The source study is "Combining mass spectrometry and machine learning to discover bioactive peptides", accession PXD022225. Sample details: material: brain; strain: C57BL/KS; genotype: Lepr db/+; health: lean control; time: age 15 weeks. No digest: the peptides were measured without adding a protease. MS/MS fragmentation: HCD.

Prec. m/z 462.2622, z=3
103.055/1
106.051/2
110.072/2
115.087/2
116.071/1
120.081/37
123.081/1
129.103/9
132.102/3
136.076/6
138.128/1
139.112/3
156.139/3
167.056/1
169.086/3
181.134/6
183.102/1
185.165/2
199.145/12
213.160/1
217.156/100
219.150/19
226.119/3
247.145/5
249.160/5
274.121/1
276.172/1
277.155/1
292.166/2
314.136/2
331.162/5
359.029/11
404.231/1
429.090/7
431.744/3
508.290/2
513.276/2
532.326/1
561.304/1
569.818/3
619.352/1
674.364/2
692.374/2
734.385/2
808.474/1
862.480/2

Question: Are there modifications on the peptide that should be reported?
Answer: No modifications to list.

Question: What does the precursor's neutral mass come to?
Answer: The expression (m/z − 1.00728) × 3 evaluates to 1383.765 Da.

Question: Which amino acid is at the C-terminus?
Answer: S = serine.

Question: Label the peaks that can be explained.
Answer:
imm F 120.081
a2 219.150
imm Y 136.076
b2 247.145
y3 331.162
y9(2+) 569.818
y7(2+) 431.744
y3-17 314.136
y6 734.385
y7 862.480
y1 106.051
y8(2+) 513.276
y9-17(2+) 561.304
y10(2+) 619.352
internal FKQ 404.231
internal KFKQ 532.326

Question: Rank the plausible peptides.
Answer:
- FVLYKFKQPQS	99%

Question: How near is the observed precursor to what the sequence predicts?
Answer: Calculated m/z: 462.2590; error: +7.0 ppm.

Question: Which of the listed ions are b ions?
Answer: b2.

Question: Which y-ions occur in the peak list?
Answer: y1, y3, y6, y7, y8, y9 and y10.